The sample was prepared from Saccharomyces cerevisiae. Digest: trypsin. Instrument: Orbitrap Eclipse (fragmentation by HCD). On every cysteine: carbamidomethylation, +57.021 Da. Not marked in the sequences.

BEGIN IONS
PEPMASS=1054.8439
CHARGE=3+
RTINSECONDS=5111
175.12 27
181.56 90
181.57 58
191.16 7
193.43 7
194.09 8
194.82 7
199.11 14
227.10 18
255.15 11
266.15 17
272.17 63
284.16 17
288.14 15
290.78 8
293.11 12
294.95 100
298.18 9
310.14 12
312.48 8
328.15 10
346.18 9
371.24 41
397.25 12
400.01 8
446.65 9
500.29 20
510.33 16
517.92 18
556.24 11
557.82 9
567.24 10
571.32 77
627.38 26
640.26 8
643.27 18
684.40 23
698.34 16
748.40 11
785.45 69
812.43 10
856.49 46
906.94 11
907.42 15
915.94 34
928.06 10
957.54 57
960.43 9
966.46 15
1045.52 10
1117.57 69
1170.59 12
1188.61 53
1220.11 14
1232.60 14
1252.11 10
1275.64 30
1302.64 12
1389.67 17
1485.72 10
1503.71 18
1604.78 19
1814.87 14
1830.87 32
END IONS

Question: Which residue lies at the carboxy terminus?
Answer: Arginine (R)

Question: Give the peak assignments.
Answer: {"y1+ +R": 175.12, "y2+ +P": 272.17, "y3+ +V": 371.24, "y4+ +E": 500.29, "y5+ +A": 571.32, "y6+ +I": 684.40, "y7+ +T": 785.45, "y8+ +A": 856.49, "y9+ +T": 957.54, "y10+ +C": 1117.57, "y11+ +A": 1188.61, "y12+ +S": 1275.64, "y13+ +N": 1389.67, "y14+ +N": 1503.71, "y15+ +T": 1604.78, "y17+ +PE": 1830.87, "y17++": 915.94, "y18++ +T": 966.46, "b7+": 698.34, "b10+ +LAY": 1045.52, "y2-NH3+": 255.15, "y11-H2O+": 1170.59, "y14-H2O+": 1485.72, "y17-NH3++": 907.42, "b6-H2O+": 567.24, "int TP": 199.11, "int EP": 227.10, "int PSV-H2O": 266.15, "int PSV": 284.16, "int WT": 288.14, "int TPE-H2O": 310.14, "int TPE": 328.15, "int PSVL": 397.25, "int PSVLL": 510.33, "int PETNN": 556.24, "int PETNNS": 643.27}

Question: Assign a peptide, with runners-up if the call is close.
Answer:
- GDEPSVLLAYWTPETNNSACTATIAEVPR (confident)

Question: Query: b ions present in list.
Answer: b7 and b10.

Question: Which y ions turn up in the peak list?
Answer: y1, y2, y3, y4, y5, y6, y7, y8, y9, y10, y11, y12, y13, y14, y15, y17 and y18.

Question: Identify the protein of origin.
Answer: Eukaryotic translation initiation factor 3 subunit B (PRT1, P06103), residues 396 to 424.

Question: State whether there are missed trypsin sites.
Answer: No missed sites.